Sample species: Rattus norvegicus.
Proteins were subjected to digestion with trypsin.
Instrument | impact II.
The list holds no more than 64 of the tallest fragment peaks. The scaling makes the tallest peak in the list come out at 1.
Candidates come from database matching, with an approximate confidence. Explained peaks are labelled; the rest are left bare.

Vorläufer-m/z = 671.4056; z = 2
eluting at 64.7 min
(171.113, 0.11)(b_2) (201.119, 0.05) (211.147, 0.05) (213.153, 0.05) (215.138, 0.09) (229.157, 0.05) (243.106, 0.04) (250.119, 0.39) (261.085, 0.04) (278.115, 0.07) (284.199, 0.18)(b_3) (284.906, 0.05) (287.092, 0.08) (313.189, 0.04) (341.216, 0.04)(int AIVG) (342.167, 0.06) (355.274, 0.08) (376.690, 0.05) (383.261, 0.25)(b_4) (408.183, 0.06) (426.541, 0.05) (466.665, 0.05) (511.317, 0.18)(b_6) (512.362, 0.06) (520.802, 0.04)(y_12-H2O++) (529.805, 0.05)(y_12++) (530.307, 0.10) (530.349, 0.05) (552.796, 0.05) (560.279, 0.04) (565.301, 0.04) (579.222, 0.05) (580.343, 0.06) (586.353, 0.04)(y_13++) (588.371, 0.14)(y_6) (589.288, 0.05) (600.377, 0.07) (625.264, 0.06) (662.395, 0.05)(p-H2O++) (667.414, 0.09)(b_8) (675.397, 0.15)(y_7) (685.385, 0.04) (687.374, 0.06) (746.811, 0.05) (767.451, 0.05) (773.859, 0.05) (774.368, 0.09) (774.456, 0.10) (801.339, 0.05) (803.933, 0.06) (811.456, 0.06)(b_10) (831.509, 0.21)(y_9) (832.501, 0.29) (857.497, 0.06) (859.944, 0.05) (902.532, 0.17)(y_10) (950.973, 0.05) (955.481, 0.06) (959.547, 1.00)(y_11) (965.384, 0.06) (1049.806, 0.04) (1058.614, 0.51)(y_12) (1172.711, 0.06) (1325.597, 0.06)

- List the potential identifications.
  VAIVGAGVSGLASIK
Posterior probability: 0.99
Other contenders: none

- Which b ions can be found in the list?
  b2, b3, b4, b6, b8 and b10.

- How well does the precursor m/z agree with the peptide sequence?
  Compared with the calculated m/z (671.4087), the error amounts to -4.5 ppm.

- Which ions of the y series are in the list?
  y6, y7, y9, y10, y11, y12 and y13.

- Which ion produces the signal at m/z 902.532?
  The peak at m/z 902.532 belongs to y_10, i.e. the last 10 residues (AGVSGLASIK), charge 1+.